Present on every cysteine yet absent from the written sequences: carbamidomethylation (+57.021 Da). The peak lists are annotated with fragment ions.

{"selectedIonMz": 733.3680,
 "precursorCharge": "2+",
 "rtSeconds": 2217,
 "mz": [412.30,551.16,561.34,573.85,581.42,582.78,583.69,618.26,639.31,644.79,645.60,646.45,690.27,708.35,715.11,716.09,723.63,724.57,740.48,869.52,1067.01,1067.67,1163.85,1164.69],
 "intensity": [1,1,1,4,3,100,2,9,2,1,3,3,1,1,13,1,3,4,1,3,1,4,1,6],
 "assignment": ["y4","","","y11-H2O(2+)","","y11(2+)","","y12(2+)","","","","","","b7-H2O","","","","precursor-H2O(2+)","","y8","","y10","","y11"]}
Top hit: ETAPPTETNLGMAK(+6.02), 99%
Modifications: a heavy SILAC label on K14; Elemental formula: C55[13C]6H102N16O23S; Monoisotopic mass: 1464.7226 Da; Error: -0.8 ppm; Species: Mus musculus; Observed mass: 1464.721 Da

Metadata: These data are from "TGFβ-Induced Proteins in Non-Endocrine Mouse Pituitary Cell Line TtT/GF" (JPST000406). Sample organism: Mus musculus. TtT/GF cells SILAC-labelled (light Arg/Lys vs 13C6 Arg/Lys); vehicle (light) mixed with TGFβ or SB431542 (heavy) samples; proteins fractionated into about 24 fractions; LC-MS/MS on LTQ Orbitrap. Sample conditions: strain: TtT/GF; material: cultured cells; silac mix: vehicle (light) and SB431542 TGFβ receptor I inhibitor (heavy); fraction: fraction 3. The enzyme used for digestion was trypsin. Measured on LTQ Orbitrap. Fragments were measured at unit resolution, so match them within 0.5 m/z.